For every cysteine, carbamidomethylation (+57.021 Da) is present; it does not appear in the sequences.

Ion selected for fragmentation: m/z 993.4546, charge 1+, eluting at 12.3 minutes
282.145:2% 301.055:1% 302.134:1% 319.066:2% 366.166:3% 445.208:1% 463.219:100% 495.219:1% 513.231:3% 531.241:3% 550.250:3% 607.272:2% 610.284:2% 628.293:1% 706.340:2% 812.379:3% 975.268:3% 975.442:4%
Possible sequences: {"ASEVGSPPSY": "firm, 99%"}
Modifications: none
Chemical formula: C43H64N10O17
Calculated monoisotopic mass: 992.4451 Da
Precursor mass error: +2.2 ppm
Share of listed intensity explained: 94%
Bonds covered: 6 of 9
Organism: Homo sapiens
Observed mass: 992.447 Da
Fragment annotation: 366.166 y3; 463.219 y4; 550.250 y5; 607.272 y6; 706.340 y7; 531.241 b6; 628.293 b7; 812.379 b9; 445.208 y4-H2O; 513.231 b6-H2O; 610.284 b7-H2O; 975.442 precursor-H2O; 282.145 int(SPP)

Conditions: Sampled organism(s): Homo sapiens. Conditions of this sample: strain: A375; material: melanoma cells; genotype: wild type; extract: MHC class I immunopeptides (mild acid elution); method: Orbitrap Astral, data dependent acquisition. These peptides were analyzed without prior protease digestion. Fragmentation | HCD.